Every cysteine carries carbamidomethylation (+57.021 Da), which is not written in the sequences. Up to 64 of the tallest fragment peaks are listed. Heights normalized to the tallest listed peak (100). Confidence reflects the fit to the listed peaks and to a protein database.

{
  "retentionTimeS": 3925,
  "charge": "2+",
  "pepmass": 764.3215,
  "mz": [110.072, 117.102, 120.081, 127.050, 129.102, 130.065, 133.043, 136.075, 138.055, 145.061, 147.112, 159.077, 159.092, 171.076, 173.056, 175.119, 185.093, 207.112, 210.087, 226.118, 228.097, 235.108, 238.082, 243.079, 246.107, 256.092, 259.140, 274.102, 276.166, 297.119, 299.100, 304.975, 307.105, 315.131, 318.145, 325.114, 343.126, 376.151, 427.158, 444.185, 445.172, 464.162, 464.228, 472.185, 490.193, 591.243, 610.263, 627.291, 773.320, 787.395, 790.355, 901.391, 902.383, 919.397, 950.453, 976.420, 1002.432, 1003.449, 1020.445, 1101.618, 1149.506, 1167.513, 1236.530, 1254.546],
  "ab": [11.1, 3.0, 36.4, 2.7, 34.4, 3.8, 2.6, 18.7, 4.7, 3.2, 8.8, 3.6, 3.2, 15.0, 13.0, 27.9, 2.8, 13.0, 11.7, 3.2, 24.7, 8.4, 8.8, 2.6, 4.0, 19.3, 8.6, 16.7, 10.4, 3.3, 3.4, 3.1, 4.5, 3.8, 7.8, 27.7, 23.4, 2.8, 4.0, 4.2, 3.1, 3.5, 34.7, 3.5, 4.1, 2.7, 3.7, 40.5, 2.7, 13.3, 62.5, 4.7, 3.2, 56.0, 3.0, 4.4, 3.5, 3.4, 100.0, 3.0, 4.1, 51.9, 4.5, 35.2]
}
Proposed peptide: DGTSFTEYYGMTR 99%
Calculated monoisotopic mass: 1526.6348 Da; Error: -4.1 ppm; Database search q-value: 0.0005; Protein: Uncharacterized protein (DPMN_128618, A0A9D4H3H2); Organism: Dreissena polymorpha; Measured neutral mass: 1526.628 Da; Residues the ladder does not order: D1-G2, G10-M11
Labelled peaks: 120.08: imm F | 136.08: imm Y | 145.06: a_2+ | 159.08: internal-GT | 173.06: b_2+ | 175.12: y_1+ | 207.11: internal-SF-CO | 235.11: internal-SF | 246.11: a_3+ | 256.09: b_3-H2O+ | 259.14: y_2-NH3+ | 274.10: b_3+ | 276.17: y_2+ | 343.13: b_4-H2O+ | 464.23: y_4+ | 490.19: b_5-H2O+ | 591.24: b_6-H2O+ | 610.26: y_5-NH3+ | 627.29: y_5+ | 790.36: y_6+ | 901.39: y_7-H2O+ | 919.40: y_7+ | 1002.43: y_8-H2O+ | 1020.45: y_8+ | 1149.51: y_9-H2O+ | 1167.51: y_9+ | 1236.53: y_10-H2O+ | 1254.55: y_10+

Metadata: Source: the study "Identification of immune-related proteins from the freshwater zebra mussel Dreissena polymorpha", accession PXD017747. The biological material was derived from Dreissena polymorpha. The digesting enzyme was trypsin. Acquisition was done on Q Exactive HF.